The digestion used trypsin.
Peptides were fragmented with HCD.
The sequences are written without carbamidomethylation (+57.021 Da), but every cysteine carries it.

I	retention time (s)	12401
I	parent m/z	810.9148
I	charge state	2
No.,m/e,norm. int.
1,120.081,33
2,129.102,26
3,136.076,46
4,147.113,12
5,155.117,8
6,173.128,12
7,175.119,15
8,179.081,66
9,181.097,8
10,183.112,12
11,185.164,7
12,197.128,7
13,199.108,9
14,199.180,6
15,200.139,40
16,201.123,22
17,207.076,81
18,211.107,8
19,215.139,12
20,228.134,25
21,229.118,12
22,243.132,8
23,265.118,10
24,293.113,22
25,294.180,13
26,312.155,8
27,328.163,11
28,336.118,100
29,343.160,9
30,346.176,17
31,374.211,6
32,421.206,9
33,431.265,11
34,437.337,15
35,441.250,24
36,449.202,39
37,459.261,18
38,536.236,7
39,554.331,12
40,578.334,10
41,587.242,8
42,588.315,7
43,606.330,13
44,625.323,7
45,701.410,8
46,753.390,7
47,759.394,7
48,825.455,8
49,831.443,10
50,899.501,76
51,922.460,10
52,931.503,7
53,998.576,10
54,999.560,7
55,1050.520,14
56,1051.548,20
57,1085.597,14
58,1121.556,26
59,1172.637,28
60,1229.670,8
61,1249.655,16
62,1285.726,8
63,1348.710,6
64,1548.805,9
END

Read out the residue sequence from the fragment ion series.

Taking the precursor at m/z 810.9148 with its charge of 2+, we get a neutral mass of 1619.815 Da.

Take water plus a proton (19.018) as the start and read the y series from the C-terminus:
y1 147.113: +128.095 = K
y2 294.180: +147.067 = F
y3 441.250: +147.070 = F
y4 554.331: +113.081 = L/I
y5 701.410: +147.079 = F
y7 899.501: +198.091 = possibly P + T (order not shown)
y8 998.576: +99.075 = V
y9 1085.597: +87.021 = S
y10 1172.637: +87.040 = S
y11 1285.726: +113.089 = L/I
Last y ion to MH+: 335.10 = residues left unassigned

b series read N-terminus first; origin at a proton (1.007):
b1 207.076: +206.069 = Y with the terminal +43.01
b2 336.118: +129.042 = E
b3 449.202: +113.084 = L/I
b4 536.236: +87.034 = S

The steps fix [+43.0058]-YELSSV[gap 198.091]FLFFK, where a mass stands for residues that they leave open. L stands for leucine or isoleucine, which have the same mass.

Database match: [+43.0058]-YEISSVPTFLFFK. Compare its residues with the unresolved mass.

- PT: calculated 198.100, observed 198.091
Calculated mass 1619.824 Da; observed 1619.815 Da.

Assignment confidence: 0.99
Annotation: y1 = 147.113, y2 = 294.180, y3 = 441.250, y4 = 554.331, y5 = 701.410, y7 = 899.501, y8 = 998.576, y9 = 1085.597, y10 = 1172.637, y11 = 1285.726, b1 = 207.076, b2 = 336.118, b3 = 449.202, b4 = 536.236, y1-H2O = 129.102, a1 = 179.081, a3 = 421.206, int(IS-CO) = 173.128, int(PT-H2O) = 181.097, int(IS-H2O) = 183.112, int(VP) = 197.128, int(PT) = 199.108, int(IS) = 201.123, int(EI-CO) = 215.139, int(EI) = 243.132, int(PTF-H2O) = 328.163, int(PTF) = 346.176, int(PTFL) = 459.261, int(PTFLF) = 606.330, F immonium = 120.081, Y immonium = 136.076